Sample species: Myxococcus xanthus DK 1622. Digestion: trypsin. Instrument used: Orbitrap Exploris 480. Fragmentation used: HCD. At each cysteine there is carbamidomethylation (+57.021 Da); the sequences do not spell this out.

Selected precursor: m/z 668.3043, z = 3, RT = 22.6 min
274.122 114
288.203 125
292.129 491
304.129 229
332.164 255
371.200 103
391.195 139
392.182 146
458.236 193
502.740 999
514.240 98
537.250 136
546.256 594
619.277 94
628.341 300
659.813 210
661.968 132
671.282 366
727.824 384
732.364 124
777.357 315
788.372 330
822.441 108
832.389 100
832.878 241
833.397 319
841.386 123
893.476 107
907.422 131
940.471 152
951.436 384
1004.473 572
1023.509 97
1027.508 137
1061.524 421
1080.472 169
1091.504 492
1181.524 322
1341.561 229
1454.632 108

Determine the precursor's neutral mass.
The m/z less the proton mass (1.00728), all multiplied by 3, is 2001.891 Da.

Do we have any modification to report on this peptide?
Negative.

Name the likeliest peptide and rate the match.
GTYQVLCTEYCGLSHSK
Certainty: secure, 99%
Runners-up: none

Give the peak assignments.
- 371.20: y3 +HSK
- 458.24: y4 +S
- 628.34: y6 +GL
- 788.37: y7 +C
- 951.44: y8 +Y
- 1080.47: y9 +E
- 1181.52: y10 +T
- 1341.56: y11 +C
- 671.28: y11^2
- 1454.63: y12 +L
- 727.82: y12^2
- 777.36: y13^2 +V
- 841.39: y14^2 +Q
- 832.39: y14-H2O^2
- 832.88: y14-NH3^2
- 304.13: b3-H2O
- 391.20: internal YQV

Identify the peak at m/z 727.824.
m/z 727.824 represents y12^2, namely the last 12 residues (LCTEYCGLSHSK), charge 2+.

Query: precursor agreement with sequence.
theoretical_mz=668.3048; error=-0.7 ppm.